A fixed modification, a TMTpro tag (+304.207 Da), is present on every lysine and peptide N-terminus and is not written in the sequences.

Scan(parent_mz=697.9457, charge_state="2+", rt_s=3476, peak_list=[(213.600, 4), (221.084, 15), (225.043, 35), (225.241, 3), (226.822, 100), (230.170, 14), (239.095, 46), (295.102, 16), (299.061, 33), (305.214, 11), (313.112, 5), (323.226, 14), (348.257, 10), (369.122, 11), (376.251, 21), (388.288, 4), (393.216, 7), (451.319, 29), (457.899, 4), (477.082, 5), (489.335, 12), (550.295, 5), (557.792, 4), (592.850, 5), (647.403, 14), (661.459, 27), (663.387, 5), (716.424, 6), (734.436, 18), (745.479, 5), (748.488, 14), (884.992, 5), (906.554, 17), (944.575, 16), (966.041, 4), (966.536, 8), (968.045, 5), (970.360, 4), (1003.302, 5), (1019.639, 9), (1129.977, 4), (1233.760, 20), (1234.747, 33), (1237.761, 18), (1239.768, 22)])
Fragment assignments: 305.214 -> whole tag, 348.257 -> a1, 376.251 -> b1, 451.319 -> y1, 489.335 -> b2, 647.403 -> b4, 661.459 -> y3, 716.424 -> b5-H2O, 734.436 -> b5, 748.488 -> y4, 906.554 -> y6, 944.575 -> b7, 1019.639 -> y7
First choice: ALGTSPIK
ID confidence: 0.98
Other possibilities: none close
Molecular formula: C51[13C]14H113N11[15N]4O17
Mass error: -1.5 ppm
Intensity explained: 30%
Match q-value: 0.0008
From protein: ABC transporter, permease protein (Bd3411, Q6MHX3)
Residues: 133-140
Measured neutral mass: 1393.877 Da
Stretches of unproven order: G3-T4, P6-I7

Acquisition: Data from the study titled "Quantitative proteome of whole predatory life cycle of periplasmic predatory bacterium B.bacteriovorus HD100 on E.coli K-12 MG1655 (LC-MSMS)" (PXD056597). The biological material was derived from Bdellovibrio bacteriovorus HD100. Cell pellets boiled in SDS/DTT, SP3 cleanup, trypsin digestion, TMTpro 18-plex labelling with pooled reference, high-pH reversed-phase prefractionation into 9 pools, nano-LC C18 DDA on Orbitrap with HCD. Sample conditions: strain: HD100 and K-12 MG1655; material: cell pellet; genotype: wild type; medium: Ca/HEPES buffer. The digest was prepared with trypsin. Recorded on Orbitrap Fusion Lumos.